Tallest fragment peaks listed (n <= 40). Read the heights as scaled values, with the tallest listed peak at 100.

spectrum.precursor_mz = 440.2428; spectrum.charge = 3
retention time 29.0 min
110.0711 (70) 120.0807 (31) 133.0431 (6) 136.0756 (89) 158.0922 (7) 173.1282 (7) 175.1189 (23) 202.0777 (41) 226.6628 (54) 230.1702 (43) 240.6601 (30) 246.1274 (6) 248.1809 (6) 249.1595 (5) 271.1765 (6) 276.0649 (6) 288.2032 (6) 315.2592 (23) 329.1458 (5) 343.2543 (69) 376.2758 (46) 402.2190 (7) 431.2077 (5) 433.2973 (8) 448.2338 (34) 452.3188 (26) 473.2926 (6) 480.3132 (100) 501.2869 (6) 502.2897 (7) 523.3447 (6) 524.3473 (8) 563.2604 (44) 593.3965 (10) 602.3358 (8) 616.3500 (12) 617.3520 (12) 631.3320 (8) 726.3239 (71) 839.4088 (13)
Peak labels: 175.1189 y1 | 288.2032 y2 | 448.2338 y3 | 563.2604 y4 | 726.3239 y5 | 839.4088 y6 | 343.2543 b1 | 480.3132 b2 | 240.6601 b2++ | 593.3965 b3 | 158.0922 y1-NH3 | 271.1765 y2-NH3 | 431.2077 y3-NH3 | 315.2592 a1 | 452.3188 a2 | 276.0649 int(DC[Carbamidomethyl]) | 110.0711 imm H | 133.0431 imm C(cam) | 136.0756 imm Y | 230.1702 intact tag
Best hit: [TMT6plex]-LHLYDC[Carbamidomethyl]LR, probability 0.99
Modifications: a TMT 6/10/11-plex tag on the N-terminus and carbamidomethylation on C6
Mass error: -0.0 ppm
Intensity explained: 70%
Bond coverage: 7 of 7
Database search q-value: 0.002

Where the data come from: The sample analysed here came from Chryseobacterium sp. P567. The sample: strain: WX1; material: cells; time: 24 h; medium: doxycycline degradation medium. Enzymatic digestion was performed using trypsin. The mass spectrometer used was Orbitrap Exploris 480, with HCD as the fragmentation method.